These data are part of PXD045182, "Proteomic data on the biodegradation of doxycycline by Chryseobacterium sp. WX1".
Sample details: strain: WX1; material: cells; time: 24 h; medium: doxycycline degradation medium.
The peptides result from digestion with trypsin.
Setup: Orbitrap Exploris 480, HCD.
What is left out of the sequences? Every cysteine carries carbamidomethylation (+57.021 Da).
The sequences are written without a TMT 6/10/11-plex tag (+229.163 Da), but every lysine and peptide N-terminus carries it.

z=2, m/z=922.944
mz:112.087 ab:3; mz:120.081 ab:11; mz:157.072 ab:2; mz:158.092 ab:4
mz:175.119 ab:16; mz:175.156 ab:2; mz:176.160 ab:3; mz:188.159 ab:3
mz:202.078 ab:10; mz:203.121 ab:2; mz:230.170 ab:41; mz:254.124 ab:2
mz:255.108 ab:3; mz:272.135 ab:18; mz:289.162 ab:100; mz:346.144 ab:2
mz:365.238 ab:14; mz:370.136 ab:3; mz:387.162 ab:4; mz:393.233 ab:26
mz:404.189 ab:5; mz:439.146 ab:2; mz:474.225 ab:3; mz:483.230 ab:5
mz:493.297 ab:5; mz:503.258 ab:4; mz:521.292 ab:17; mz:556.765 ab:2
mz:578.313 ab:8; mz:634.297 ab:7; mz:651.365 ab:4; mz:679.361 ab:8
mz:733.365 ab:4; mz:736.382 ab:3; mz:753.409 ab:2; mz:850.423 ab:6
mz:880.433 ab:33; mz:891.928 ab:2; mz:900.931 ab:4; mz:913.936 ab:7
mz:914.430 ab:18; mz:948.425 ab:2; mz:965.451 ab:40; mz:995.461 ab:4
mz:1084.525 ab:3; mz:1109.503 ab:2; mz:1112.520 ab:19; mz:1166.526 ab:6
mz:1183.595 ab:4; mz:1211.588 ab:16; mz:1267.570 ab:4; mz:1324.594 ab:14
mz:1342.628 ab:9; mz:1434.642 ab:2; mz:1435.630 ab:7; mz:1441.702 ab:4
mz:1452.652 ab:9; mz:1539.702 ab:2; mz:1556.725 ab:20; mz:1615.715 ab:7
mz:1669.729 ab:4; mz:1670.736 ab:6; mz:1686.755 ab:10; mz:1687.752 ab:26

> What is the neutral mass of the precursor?
Multiplying (m/z − 1.00728) by 2 gives a neutral mass of 1843.873 Da.

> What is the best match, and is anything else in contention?
YQGTGNDFVMVDNR, probability 0.99

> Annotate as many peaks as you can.
- 289.162: y2
- 230.170: tag ion
- 965.451: b7
- 880.433: y7
- 393.233: b1
- 1556.725: b12
- 1112.520: b8
- 914.430: parent-17(2+)
- 272.135: y2-17
- 521.292: b2
- 1211.588: b9
- 175.119: y1
- 1324.594: y12
- 365.238: a1
- 120.081: immonium F
- 1452.652: y13
- 1342.628: b10
- 679.361: b4
- 578.313: b3
- 1435.630: y13-17
- 634.297: y5
- 913.936: parent-18(2+)
- 1166.526: y10
- 850.423: b6
- 404.189: y3
- 493.297: a2
- 1441.702: b11
- 1267.570: y11
- 1183.595: a9
- 158.092: y1-17
- 503.258: y4
- 651.365: a4
- 733.365: y6
- 387.162: y3-17
- 995.461: y8
- 112.087: immonium R-17
- 736.382: b5
- 1084.525: a8
- 948.425: b7-17
- 1539.702: b12-17
- 1434.642: y13-18
- 1109.503: y9
- 346.144: MVD internal